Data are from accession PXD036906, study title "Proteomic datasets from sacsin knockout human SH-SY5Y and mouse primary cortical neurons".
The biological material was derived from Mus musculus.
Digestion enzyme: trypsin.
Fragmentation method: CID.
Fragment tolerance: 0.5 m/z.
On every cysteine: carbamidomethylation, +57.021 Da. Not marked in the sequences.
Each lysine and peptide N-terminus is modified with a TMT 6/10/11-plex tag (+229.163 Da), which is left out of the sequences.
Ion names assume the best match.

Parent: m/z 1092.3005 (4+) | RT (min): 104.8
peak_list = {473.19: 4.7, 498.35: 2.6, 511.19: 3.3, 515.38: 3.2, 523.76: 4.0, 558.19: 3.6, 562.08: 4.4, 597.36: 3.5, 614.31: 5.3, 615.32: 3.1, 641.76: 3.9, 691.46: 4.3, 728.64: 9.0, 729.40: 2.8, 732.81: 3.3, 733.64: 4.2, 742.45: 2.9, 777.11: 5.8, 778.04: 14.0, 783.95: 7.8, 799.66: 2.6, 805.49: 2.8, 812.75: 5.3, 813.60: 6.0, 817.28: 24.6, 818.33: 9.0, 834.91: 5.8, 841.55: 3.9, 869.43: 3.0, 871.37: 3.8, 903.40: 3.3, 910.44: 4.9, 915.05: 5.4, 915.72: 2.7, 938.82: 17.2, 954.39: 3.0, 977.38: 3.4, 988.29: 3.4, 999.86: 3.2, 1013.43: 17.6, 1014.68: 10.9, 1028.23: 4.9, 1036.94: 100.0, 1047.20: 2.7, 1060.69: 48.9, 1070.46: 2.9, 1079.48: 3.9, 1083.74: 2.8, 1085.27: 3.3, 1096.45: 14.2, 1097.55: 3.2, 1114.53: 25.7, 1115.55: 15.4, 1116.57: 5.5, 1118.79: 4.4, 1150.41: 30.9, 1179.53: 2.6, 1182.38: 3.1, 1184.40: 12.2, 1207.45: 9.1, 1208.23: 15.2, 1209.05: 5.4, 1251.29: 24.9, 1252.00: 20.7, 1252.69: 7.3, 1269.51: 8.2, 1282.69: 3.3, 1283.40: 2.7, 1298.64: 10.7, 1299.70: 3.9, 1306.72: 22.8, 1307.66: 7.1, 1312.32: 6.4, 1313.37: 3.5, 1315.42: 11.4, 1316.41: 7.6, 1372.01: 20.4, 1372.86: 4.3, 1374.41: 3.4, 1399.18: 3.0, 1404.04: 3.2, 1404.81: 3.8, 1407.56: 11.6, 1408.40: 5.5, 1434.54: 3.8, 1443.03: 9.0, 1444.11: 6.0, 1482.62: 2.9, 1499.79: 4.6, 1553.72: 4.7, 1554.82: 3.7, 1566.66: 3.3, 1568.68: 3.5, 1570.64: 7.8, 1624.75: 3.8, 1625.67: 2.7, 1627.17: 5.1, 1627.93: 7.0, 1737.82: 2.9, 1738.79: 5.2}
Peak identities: 1566.66 [y11]; 1036.94 [y16^2]; 1150.41 [y18^2 +VQ]; 1207.45 [y19^2 +D]; 1251.29 [y20^2 +S]; 1315.42 [y21^2 +Q]; 1372.01 [y22^2 +L]; 1407.56 [y23^2 +A]; 1443.03 [y24^2 +A]; 1298.64 [y35^3]; 473.19 [b2 +QD]; 817.28 [b6]; 1013.43 [b8 +PV]; 1114.53 [b9 +T]; 1282.69 [b11 +PA]; 1482.62 [b13 +SL]; 1553.72 [b14 +A]; 1624.75 [b15 +A]; 1737.82 [b16 +L]; 1096.45 [b9-H2O]; 938.82 [y23^3 or y14^2]; 818.33 [b6 iso1]; 1115.55 [b9 iso1]; 1554.82 [b14 iso1]; 1625.67 [b15 iso1]
Putative peptide: QDAGSEPVTPASLAALQSDVQPVGHDYVEEVRNDEGK
How sure: 99%
Mods: only the fixed ones
Share of listed intensity explained: 47%
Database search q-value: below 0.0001
Neutral mass: 4365.173 Da
Residues whose order the peaks leave open: Q1-D2, A3-E6, P7-V8, P10-A11, S12-L13, V20-Q21, P22-D26, Y27-K37